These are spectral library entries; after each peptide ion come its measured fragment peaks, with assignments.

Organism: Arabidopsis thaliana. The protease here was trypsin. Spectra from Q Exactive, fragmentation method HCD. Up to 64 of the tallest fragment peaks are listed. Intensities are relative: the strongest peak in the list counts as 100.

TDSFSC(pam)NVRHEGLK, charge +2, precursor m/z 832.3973
ion 120.081: 30 Imm-F
ion 126.055: 56
ion 129.102: 36 y(1)-H2O
ion 130.086: 16 y(1)-NH3
ion 138.055: 100
ion 147.112: 49 y(1)
ion 155.712: 17
ion 156.603: 15
ion 168.065: 27
ion 192.312: 15
ion 204.087: 34
ion 207.112: 25
ion 217.082: 55 b(2)
ion 286.102: 25 b(3)-H2O
ion 304.114: 26 b(3)
ion 305.744: 16
ion 317.219: 27 y(3)
ion 331.146: 38
ion 444.228: 32
ion 446.260: 26 y(4)
ion 607.302: 17 y(10)++
ion 702.798: 32 b(12)++
ion 721.478: 21
ion 724.357: 25 y(12)++
ion 739.415: 22 y(6)
ion 815.433: 36
ion 952.519: 22 y(8)
ion 1126.558: 25 y(9)
ion 1196.584: 23 y(10)-NH3
ion 1213.608: 43 y(10)
Confidence: fairly high

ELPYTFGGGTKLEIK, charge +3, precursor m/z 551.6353
ion 116.071: 8
ion 120.081: 58 Imm-F
ion 129.103: 59 y(1)-H2O
ion 130.065: 11
ion 130.087: 26 y(1)-NH3
ion 136.076: 44 Imm-Y
ion 141.065: 7 int. GT-H2O
ion 143.118: 6
ion 147.113: 43 y(1)
ion 159.078: 6 int. GT
ion 159.092: 22
ion 171.149: 9
ion 173.128: 10
ion 175.119: 14
ion 179.118: 23
ion 183.150: 8
ion 187.144: 12
ion 192.103: 6
ion 197.129: 41
ion 201.124: 9
ion 207.113: 9
ion 215.139: 100 a(2)
ion 221.129: 31 int. TF-CO
ion 225.124: 10 b(2)-H2O
ion 233.129: 77 int. PY-CO
ion 233.164: 7
ion 237.124: 10 int. YT-CO
ion 243.134: 16 b(2)
ion 244.166: 6
ion 247.107: 7 int. YT-H2O
ion 249.123: 9 int. TF
ion 260.197: 31 y(2)
ion 261.123: 31 int. PY
ion 265.119: 14 int. YT
ion 339.167: 6
ion 341.218: 9
ion 343.569: 6
ion 344.162: 10 int. PYT-H2O
ion 362.173: 17 int. PYT
ion 371.231: 9 y(3)-H2O
ion 389.242: 6 y(3)
ion 451.771: 17 y(9)++
ion 502.324: 9 y(4)
ion 514.561: 6
ion 525.306: 17 y(10)++
ion 575.829: 21 y(11)++
ion 581.602: 6
ion 643.345: 10
ion 657.357: 8 y(12)++
ion 660.479: 6
ion 699.397: 6
ion 756.428: 8
ion 845.499: 7 y(8)
ion 891.460: 9
ion 897.484: 20
ion 901.927: 7
ion 902.531: 40 y(9)
ion 1049.608: 20 y(10)
ion 1140.044: 7
ion 1150.654: 16 y(11)
ion 1347.842: 7
ion 1423.691: 6
ion 1444.147: 6
ion 1501.160: 6
Confidence: high

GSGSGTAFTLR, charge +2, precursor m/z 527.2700
ion 74.061: 10 Imm-T
ion 84.045: 10
ion 84.081: 7
ion 86.097: 43 Imm-L/I
ion 87.056: 10
ion 99.056: 43
ion 110.072: 15
ion 117.066: 67 a(2)
ion 120.081: 10 Imm-F
ion 127.050: 42 b(2)-H2O
ion 129.102: 11
ion 131.082: 6 int. GT-CO
ion 136.076: 10
ion 139.050: 32
ion 145.061: 82 b(2)
ion 156.077: 11
ion 158.092: 12 y(1)-NH3
ion 159.077: 8 int. GT
ion 173.092: 5 int. TA
ion 175.119: 63 y(1)
ion 184.072: 54 b(3)-H2O
ion 187.071: 6
ion 187.144: 6 int. TL-CO
ion 196.072: 5
ion 202.082: 10 b(3)
ion 212.103: 9
ion 214.083: 6
ion 215.139: 8 int. TL
ion 226.083: 8
ion 228.098: 6
ion 243.109: 13
ion 244.092: 13
ion 259.147: 6
ion 261.120: 6 a(4)
ion 271.103: 13 b(4)-H2O
ion 271.176: 11 y(2)-NH3
ion 282.641: 6
ion 288.203: 18 y(2)
ion 289.114: 8 b(4)
ion 299.135: 7
ion 328.127: 7 b(5)-H2O
ion 338.183: 10
ion 345.700: 6 y(6)-H2O++
ion 372.225: 8 y(3)-NH3
ion 374.211: 20 y(7)-H2O++
ion 389.251: 41 y(3)
ion 411.161: 6
ion 417.726: 10 y(8)-H2O++
ion 429.174: 5 b(6)-H2O
ion 446.239: 15 y(9)-H2O++
ion 517.290: 6
ion 519.294: 7 y(4)-NH3
ion 536.319: 91 y(4)
ion 564.279: 13
ion 607.356: 100 y(5)
ion 708.404: 44 y(6)
ion 747.416: 16 y(7)-H2O
ion 748.406: 6 y(7)-NH3
ion 765.425: 87 y(7)
ion 816.433: 6
ion 834.447: 8 y(8)-H2O
ion 852.456: 34 y(8)
ion 891.468: 11 y(9)-H2O
ion 909.479: 38 y(9)
Confidence: high